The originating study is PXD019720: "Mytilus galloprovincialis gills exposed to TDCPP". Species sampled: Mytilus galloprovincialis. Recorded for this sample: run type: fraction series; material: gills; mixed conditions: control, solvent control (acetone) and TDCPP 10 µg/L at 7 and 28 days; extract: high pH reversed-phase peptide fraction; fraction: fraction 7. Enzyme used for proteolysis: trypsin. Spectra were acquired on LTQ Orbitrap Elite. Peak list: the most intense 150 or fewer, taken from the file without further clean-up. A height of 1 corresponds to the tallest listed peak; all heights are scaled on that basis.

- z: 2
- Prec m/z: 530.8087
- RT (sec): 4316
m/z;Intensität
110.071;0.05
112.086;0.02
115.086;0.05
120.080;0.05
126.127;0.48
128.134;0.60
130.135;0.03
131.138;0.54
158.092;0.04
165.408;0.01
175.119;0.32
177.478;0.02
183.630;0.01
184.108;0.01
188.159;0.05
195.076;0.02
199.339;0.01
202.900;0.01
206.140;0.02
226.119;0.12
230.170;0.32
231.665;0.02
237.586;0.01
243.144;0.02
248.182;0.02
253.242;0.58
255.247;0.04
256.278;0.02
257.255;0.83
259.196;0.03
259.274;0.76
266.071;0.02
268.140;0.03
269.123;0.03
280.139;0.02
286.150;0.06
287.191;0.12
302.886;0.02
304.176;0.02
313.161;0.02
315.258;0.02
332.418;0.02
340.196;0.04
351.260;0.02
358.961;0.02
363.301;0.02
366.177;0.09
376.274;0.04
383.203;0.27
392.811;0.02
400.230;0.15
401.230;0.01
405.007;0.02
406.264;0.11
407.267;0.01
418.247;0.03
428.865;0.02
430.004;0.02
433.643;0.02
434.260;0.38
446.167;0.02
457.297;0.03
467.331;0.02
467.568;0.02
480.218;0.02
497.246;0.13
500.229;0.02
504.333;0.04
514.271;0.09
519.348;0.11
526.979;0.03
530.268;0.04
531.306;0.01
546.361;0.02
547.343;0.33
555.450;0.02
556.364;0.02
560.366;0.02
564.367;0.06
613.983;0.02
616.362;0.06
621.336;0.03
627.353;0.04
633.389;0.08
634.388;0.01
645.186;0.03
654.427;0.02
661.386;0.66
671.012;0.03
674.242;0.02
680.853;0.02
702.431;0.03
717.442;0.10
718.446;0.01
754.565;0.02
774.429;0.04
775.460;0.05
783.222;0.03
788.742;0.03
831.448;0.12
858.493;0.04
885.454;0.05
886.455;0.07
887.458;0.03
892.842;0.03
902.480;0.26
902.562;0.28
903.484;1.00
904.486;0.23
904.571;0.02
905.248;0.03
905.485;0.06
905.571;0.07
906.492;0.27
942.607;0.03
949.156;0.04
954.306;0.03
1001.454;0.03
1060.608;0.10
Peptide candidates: {"[+229.1629]-GFINPQR": "strong"}
Modified residues: a TMT 6/10/11-plex tag on the N-terminus
Monoisotopic mass: 1059.6028 Da
Error: +0.0 ppm
Matched intensity: 43%
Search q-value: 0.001
Species: Mytilus galloprovincialis
Neutral mass: 1059.603 Da
Stretches of unproven order: P5-Q6
Ion assignments:
  175.119 y1
  400.230 y3
  514.271 y4
  627.353 y5
  774.429 y6
  287.191 b1
  434.260 b2
  547.343 b3
  661.386 b4
  158.092 y1-NH3
  286.150 y2-NH3
  383.203 y3-NH3
  497.246 y4-NH3
  259.196 a1
  406.264 a2
  519.348 a3
  633.389 a4
  1060.608 parent
  112.086 R-NH3 immonium
  120.080 F immonium
  230.170 whole tag
  126.127 reporter
  128.134 reporter
  130.135 reporter
  131.138 reporter
  401.230 y3 13C
  407.267 a2 13C
  634.388 a4 13C